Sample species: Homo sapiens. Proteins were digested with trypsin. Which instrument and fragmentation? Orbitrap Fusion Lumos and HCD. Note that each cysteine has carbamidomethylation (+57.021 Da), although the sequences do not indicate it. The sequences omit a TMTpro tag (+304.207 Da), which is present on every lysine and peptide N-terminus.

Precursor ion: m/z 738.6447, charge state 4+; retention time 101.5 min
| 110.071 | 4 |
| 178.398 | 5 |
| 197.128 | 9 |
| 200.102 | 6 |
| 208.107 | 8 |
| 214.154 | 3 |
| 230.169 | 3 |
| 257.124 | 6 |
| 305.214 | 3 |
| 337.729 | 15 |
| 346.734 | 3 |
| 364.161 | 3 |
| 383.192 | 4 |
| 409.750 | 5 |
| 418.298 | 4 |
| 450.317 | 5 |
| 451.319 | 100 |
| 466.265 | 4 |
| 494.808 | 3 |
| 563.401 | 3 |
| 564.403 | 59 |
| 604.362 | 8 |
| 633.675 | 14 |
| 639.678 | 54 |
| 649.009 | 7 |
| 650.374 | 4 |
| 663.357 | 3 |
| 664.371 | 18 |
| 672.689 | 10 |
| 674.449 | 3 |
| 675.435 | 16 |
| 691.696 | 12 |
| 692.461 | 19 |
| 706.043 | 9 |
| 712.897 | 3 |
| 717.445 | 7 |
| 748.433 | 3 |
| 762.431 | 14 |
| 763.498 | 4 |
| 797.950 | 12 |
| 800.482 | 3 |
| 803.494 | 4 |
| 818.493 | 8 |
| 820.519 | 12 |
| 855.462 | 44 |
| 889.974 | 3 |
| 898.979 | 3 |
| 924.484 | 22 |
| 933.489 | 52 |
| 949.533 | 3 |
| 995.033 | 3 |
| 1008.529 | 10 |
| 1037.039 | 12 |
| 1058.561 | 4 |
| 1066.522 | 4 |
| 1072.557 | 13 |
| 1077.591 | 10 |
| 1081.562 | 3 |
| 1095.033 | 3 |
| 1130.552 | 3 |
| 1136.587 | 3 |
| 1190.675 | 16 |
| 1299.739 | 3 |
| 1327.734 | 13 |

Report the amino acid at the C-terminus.
K = lysine.

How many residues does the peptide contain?
Length: 22 residues.

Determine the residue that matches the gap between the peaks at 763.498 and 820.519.
Spacing 57.021 -> glycine (G), residue mass 57.021.

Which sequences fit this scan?
LGELTMQLHPVADSS[Phospho]PAGAQIK [0.85] or LGELTMQLHPVADS[Phospho]SPAGAQIK [0.15]

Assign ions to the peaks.
451.319 y1 | 564.403 y2 | 692.461 y3 | 346.734 y3²⁺ | 763.498 y4 | 820.519 y5 | 494.808 y7²⁺ | 418.298 b1 | 604.362 b3 | 717.445 b4 | 818.493 b5 | 949.533 b6 | 1077.591 b7 | 1190.675 b8 | 1327.734 b9 | 664.371 b9²⁺ | 712.897 b10²⁺ | 762.431 b11²⁺ | 797.950 b12²⁺ | 855.462 b13²⁺ | 898.979 b14²⁺ | 1066.522 b17²⁺ | 1095.033 b18²⁺ | 1130.552 b19²⁺ | 674.449 y3-H2O | 675.435 y3-NH3 | 803.494 y5-NH3 | 800.482 b5-H2O | 889.974 b14-H2O²⁺ | 933.489 b15-H3PO4²⁺ | 1081.562 b19-H3PO4²⁺ | 1299.739 a9 | 197.128 internal PV | 200.102 internal AQ | 257.124 internal GAQ | 383.192 internal PVAD | 110.071 imm H | 305.214 cleaved tag

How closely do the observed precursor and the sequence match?
theoretical_mz=738.6444; error=+0.4 ppm.

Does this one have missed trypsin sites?
Count: 0.